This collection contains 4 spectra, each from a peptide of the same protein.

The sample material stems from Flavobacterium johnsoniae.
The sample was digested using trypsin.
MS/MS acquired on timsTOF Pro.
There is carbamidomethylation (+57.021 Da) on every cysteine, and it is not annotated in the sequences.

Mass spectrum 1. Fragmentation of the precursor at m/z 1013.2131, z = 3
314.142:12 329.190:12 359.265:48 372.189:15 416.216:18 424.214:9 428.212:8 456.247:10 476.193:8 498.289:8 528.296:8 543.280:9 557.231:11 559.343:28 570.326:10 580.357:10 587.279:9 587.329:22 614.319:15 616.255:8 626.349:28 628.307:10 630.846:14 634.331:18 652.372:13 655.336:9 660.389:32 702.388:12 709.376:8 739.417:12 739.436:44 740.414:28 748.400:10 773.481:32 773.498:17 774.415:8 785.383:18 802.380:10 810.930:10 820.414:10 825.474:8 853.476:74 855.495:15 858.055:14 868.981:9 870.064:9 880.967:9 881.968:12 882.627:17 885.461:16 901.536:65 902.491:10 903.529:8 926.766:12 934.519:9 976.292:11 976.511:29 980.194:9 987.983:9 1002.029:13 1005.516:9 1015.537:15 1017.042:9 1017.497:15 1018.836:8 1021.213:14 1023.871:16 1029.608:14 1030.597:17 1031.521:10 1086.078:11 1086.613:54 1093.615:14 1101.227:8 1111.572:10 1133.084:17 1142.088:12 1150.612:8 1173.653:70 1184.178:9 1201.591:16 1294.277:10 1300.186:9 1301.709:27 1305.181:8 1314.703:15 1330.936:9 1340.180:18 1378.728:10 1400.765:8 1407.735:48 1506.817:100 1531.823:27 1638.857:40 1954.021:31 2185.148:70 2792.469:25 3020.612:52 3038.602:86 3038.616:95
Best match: VALQDVINPLTNEVMVQSGQQITEAIVK
P(correct): 0.99
What each peak is: 359.265 [y3], 559.343 [y5], 660.389 [y6], 773.481 [y7], 901.536 [y8], 1029.608 [y9], 1086.613 [y10], 1173.653 [y11], 587.329 [y11 2+], 1301.709 [y12], 1400.765 [y13], 1531.823 [y14], 2185.148 [y20], 980.194 [y27 3+], 626.349 [b6], 739.436 [b7], 853.476 [b8], 1407.735 [b13], 1506.817 [b14], 2792.469 [b26], 1305.181 [y24-NH3 2+], 372.189 [internal VQSG], 428.212 [internal ALQD], 456.247 [internal LQDV]

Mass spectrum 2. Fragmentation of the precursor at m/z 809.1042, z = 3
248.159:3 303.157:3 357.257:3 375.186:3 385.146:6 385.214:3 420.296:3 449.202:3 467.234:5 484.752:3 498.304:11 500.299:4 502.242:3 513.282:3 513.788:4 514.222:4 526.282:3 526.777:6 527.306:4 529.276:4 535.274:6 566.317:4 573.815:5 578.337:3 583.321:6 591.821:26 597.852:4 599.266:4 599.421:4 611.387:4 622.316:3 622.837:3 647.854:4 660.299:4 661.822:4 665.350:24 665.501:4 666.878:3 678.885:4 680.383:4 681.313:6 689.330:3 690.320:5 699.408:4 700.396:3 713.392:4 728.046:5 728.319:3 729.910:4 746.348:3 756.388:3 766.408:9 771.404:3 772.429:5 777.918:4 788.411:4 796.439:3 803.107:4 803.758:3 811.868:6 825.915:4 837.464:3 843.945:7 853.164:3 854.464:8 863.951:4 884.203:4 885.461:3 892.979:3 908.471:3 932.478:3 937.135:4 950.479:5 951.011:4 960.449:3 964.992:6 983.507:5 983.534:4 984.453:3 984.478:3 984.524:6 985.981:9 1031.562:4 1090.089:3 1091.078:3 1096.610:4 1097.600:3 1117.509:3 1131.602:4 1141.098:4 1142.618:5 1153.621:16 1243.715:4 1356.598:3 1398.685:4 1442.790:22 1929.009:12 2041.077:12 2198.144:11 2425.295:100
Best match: KVKVEDPGDTLFLEDQLIHTK
P(correct): 0.99
What each peak is: 248.159 [y2], 385.214 [y3], 498.304 [y4], 611.387 [y5], 854.464 [y7], 983.507 [y8], 1096.610 [y9], 678.885 [y11 2+], 863.951 [y15 2+], 985.981 [y17 2+], 2198.144 [y19], 766.408 [y20 3+], 699.408 [b6], 484.752 [b9 2+], 535.274 [b10 2+], 591.821 [b11 2+], 665.350 [b12 2+], 1442.790 [b13], 843.945 [b15 2+], 2041.077 [b18], 1091.078 [y19-NH3 2+], 950.479 [b9-H2O], 526.282 [b10-H2O 2+], 526.777 [b10-NH3 2+], 713.392 [b13-NH3 2+], 777.918 [b14-NH3 2+], 1131.602 [b20-NH3 2+], 803.107 [parent-H2O 3+], 2425.295 [parent]

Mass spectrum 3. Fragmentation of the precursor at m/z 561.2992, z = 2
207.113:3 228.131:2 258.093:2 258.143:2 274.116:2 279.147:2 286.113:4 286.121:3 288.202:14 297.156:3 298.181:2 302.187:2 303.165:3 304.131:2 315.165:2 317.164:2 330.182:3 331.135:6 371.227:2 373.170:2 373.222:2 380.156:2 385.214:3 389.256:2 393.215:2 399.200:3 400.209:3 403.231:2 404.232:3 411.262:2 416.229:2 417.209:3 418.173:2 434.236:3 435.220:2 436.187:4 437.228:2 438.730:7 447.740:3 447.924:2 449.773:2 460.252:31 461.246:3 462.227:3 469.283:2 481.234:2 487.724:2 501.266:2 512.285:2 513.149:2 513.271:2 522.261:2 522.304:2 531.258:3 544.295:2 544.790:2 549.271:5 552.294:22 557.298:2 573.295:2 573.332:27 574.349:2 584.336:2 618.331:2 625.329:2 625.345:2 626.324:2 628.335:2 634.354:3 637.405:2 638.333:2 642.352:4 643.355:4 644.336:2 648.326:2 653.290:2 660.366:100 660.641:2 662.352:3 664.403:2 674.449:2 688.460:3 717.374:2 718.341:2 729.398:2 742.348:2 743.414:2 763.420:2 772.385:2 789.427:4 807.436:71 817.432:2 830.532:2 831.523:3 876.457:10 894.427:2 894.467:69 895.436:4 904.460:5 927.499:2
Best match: GGLSFSLGDIR
P(correct): 0.99
What each peak is: 288.202 [y2], 403.231 [y3], 460.252 [y4], 573.332 [y5], 660.366 [y6], 807.436 [y7], 894.467 [y8], 447.740 [y8 2+], 228.131 [b3], 315.165 [b4], 462.227 [b5], 549.271 [b6], 662.352 [b7], 385.214 [y3-H2O], 642.352 [y6-H2O], 789.427 [y7-H2O], 876.457 [y8-H2O], 438.730 [y8-H2O 2+], 297.156 [b4-H2O], 531.258 [b6-H2O], 644.336 [b7-H2O], 434.236 [a5], 634.354 [a7], 552.294 [parent-H2O 2+], 258.143 [internal GLS], 373.170 [internal SLGD], 435.220 [internal LSFS]

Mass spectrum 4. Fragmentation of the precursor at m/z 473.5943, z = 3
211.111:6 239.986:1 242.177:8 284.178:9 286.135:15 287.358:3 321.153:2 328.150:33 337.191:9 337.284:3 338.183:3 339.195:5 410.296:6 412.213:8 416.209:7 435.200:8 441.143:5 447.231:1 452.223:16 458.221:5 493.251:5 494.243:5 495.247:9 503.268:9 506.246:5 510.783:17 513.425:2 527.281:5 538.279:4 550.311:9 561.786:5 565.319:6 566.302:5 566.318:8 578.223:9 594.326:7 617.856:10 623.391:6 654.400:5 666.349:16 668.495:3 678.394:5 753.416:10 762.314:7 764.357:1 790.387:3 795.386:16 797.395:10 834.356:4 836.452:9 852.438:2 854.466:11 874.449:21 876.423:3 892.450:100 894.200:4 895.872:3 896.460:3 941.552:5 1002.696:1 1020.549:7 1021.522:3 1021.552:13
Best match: GEVLKPETINYR
P(correct): 0.99
What each peak is: 338.183 [y2], 452.223 [y3], 565.319 [y4], 666.349 [y5], 795.386 [y6], 892.450 [y7], 1020.549 [y8], 510.783 [y8 2+], 286.135 [b3], 753.416 [b7], 854.466 [b8], 321.153 [y2-NH3], 435.200 [y3-NH3], 874.449 [y7-H2O], 836.452 [b8-H2O], 328.150 [internal PET]

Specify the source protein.
DNA-directed RNA polymerase subunit beta' (rpoC, A5FIJ4).

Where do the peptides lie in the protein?
GEVLKPETINYR (36-47), GGLSFSLGDIR (655-665), VALQDVINPLTNEVMVQSGQQITEAIVK (858-885), KVKVEDPGDTLFLEDQLIHTK (1269-1289).

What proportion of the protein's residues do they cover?
Of the 1436 residues in the protein, the peptides cover 72, or 5%.